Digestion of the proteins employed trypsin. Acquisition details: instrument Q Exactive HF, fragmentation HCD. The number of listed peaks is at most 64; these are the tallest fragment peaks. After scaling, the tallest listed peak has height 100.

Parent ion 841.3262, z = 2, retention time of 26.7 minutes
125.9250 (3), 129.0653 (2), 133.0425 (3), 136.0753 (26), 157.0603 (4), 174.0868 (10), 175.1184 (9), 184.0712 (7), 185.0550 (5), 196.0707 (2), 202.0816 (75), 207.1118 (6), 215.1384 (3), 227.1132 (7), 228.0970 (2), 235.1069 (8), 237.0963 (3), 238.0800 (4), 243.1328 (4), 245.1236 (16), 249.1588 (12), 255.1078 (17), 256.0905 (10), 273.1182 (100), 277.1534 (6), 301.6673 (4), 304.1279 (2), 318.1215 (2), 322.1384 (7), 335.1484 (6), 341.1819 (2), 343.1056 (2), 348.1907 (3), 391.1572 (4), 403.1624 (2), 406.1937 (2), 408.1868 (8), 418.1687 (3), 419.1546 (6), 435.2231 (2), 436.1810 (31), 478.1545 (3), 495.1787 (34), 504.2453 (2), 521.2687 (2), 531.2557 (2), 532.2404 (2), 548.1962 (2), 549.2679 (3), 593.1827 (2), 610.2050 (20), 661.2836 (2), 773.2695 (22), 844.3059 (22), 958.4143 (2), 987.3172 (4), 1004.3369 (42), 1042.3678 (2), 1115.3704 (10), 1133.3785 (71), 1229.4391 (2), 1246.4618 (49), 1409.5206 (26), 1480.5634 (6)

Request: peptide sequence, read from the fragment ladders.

Since the precursor at m/z 841.3262 has charge 2+, its neutral mass is 1680.638 Da.

y series, reading in from the C-terminus, initial value water plus a proton (19.018):
y1 175.1184: +156.1006 = R
y2 335.1484: +160.0300 = C(+57.02)
y3 495.1787: +160.0303 = C(+57.02)
y4 610.2050: +115.0263 = D
y5 773.2695: +163.0645 = Y
y6 844.3059: +71.0364 = A
y7 1004.3369: +160.0310 = C(+57.02)
y8 1133.3785: +129.0416 = E
y9 1246.4618: +113.0833 = L/I
y10 1409.5206: +163.0588 = Y
y11 1480.5634: +71.0428 = A
Gap between the last y ion and the whole peptide (MH+): 201.08 = a gap that could be N + S

b fragments, read from the N-terminus, starting with one proton (1.007):
b2 202.0816: +201.0743 = a gap that could be N + S
b3 273.1182: +71.0366 = A
b4 436.1810: +163.0628 = Y
b5 549.2679: +113.0869 = L/I

Putting the steps together: [gap 201.0743]AYLEC[Carbamidomethyl]AYDC[Carbamidomethyl]C[Carbamidomethyl]R. This is not a full sequence. L is written for L/I.

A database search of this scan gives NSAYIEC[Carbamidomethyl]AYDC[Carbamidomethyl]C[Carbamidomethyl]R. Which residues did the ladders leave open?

201.0743: NS, 201.075 by calculation
Peptide mass: 1680.633 Da (calculated).

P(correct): 99%
Fragment matches: imm C(cam) (133.0425), imm Y (136.0753), a2 (174.0868), y1 (175.1184), b2-H2O (184.0712), b2-NH3 (185.0550), b2 (202.0816), internal AY-CO (207.1118), internal IE-CO (215.1384), internal AY (235.1069), internal IE (243.1328), a3 (245.1236), internal YI-CO (249.1588), b3-H2O (255.1078), b3-NH3 (256.0905), b3 (273.1182), internal YI (277.1534), internal SAY-H2O (304.1279), y2-NH3 (318.1215), internal SAY (322.1384), y2 (335.1484), internal AYI (348.1907), internal IEC[Carbamidomethyl] (403.1624), internal YIE (406.1937), a4 (408.1868), b4-H2O (418.1687), b4-NH3 (419.1546), internal SAYI (435.2231), b4 (436.1810), y3-NH3 (478.1545), y3 (495.1787), a5 (521.2687), b5-H2O (531.2557), b5-NH3 (532.2404), b5 (549.2679), y4-NH3 (593.1827), y4 (610.2050), b6-NH3 (661.2836), y5 (773.2695), y6 (844.3059), y7-NH3 (987.3172), y7 (1004.3369), y8-H2O (1115.3704), y8 (1133.3785), y9-NH3 (1229.4391), y9 (1246.4618), y10 (1409.5206), y11 (1480.5634)